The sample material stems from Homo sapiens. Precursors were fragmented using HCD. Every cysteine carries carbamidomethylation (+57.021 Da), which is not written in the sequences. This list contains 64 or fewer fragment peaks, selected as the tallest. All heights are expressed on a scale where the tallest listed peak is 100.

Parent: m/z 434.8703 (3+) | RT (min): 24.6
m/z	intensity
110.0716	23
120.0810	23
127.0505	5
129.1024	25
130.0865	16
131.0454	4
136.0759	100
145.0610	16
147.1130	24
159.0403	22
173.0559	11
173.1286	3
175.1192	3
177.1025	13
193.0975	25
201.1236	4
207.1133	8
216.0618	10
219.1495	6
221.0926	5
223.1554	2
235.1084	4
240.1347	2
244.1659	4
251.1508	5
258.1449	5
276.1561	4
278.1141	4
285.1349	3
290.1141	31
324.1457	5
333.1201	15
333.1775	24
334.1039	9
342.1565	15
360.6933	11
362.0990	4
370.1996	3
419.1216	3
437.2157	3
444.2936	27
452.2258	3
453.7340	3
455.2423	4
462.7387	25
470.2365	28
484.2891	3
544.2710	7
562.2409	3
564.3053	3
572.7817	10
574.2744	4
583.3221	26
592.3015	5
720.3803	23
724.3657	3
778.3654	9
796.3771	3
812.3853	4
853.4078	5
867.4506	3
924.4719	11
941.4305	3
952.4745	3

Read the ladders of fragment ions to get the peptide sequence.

The precursor m/z of 434.8703 at charge 3+ translates to a neutral mass of 1301.589 Da.

y-ion series, C-terminus onward, starting at 19.018 (water plus a proton):
y1 147.1130: +128.0952 = K
y2 276.1561: +129.0431 = E
y3 333.1775: +57.0214 = G
y4 470.2365: +137.0590 = H
y5 583.3221: +113.0856 = L/I
y6 720.3803: +137.0582 = H
y7 867.4506: +147.0703 = F
y8 924.4719: +57.0213 = G
The whole peptide (MH+) lies 378.12 above the last y ion, matching a gap (residues unknown)

b ladder as read from the N-terminus, with a proton (1.007) as the base:
b1 159.0403: +158.0330 = N(+0.98) with the terminal +43.01
b2 216.0618: +57.0215 = G

The complement of y 924.4719 lies 163.07 from b 216.0618: Y

Record: peptide (carb)-N(deam)GYGFHLHGEK, matched; mass 1301.579 Da, calculated. Telling L from I takes more than these masses.

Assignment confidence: 0.99
Identified fragments: 110.0716 immonium H, 120.0810 immonium F, 129.1024 y1-H2O, 130.0865 y1-NH3, 131.0454 a1, 136.0759 immonium Y, 147.1130 y1, 159.0403 b1, 193.0975 internal-GY-CO, 216.0618 b2, 221.0926 internal-GY, 223.1554 internal-HL-CO, 251.1508 internal-HL, 258.1449 y2-H2O, 276.1561 y2, 278.1141 internal-GYG, 285.1349 internal-FH, 333.1775 y3, 342.1565 internal-GFH, 360.6933 y6++, 362.0990 b3-NH3, 419.1216 b4-NH3, 437.2157 internal-LHGE, 452.2258 y4-H2O, 453.7340 y8-H2O++, 455.2423 internal-GFHL, 462.7387 y8++, 470.2365 y4, 544.2710 y9++, 572.7817 y10++, 583.3221 y5, 720.3803 y6, 867.4506 y7, 924.4719 y8